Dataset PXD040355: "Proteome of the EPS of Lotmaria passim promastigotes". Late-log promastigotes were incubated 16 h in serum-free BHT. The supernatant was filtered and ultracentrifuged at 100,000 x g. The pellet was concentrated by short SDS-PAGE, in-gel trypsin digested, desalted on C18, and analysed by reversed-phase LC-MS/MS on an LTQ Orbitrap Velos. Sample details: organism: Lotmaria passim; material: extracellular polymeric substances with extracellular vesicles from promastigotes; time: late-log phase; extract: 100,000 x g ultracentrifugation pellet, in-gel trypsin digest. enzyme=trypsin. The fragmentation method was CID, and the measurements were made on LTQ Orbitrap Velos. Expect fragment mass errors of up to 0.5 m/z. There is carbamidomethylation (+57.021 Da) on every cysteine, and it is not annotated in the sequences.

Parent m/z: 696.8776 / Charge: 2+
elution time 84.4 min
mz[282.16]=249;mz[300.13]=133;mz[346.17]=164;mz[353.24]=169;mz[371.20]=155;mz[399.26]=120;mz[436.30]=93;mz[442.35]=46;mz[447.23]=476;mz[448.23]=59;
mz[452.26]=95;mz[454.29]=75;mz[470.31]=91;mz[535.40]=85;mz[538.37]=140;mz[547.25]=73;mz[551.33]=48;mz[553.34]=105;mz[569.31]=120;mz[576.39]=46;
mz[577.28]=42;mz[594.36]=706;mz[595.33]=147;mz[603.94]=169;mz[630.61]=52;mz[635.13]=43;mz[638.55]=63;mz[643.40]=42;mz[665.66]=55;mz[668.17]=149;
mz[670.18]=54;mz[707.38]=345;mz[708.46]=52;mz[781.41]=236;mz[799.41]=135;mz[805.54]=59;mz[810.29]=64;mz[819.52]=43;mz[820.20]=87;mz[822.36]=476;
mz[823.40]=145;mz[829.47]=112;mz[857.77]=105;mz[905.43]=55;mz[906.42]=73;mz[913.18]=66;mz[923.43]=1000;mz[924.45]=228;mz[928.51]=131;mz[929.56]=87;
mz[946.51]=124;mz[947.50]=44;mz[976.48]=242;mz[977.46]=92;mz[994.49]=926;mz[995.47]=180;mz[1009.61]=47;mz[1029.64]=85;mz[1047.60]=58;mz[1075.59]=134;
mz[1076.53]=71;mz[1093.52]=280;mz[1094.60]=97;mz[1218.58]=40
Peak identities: y3 at 346.17, y4 at 447.23, y5 at 594.36, y6 at 707.38, y7 at 822.36, y8 at 923.43, y9 at 994.49, y10 at 1093.52, y10^2 at 547.25, y11^2 at 603.94, b3 at 300.13, b4 at 399.26, b5 at 470.31, b8 at 799.41, b9 at 946.51, b10 at 1047.60, b12 at 1218.58, y5-H2O at 576.39, y8-H2O at 905.43, y8-NH3 at 906.42, y9-H2O at 976.48, y10-H2O^2 at 538.37, b3-H2O at 282.16, b5-H2O at 452.26, b6-H2O at 553.34, b8-H2O at 781.41, b9-H2O at 928.51, b10-H2O at 1029.64, a4 at 371.20, a5 at 442.35, y4 M+1 at 448.23, y5 M+1 at 595.33, y6 M+1 at 708.46, y7 M+1 at 823.40, y8 M+1 at 924.45, b9-H2O M+1 at 929.56, b9 M+1 at 947.50, y9 M+1 at 995.47, y10 M+1 at 1094.60
Sequence: VSIVATDIFTGNR (almost certain, 99%)
PTMs: none
Precursor error: -0.2 ppm
Explained intensity: 80%
Cleavages seen: 10 of 12
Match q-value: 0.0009
Neutral mass: 1391.741 Da
Order not fixed by the main ion series: V1-S2, G11-N12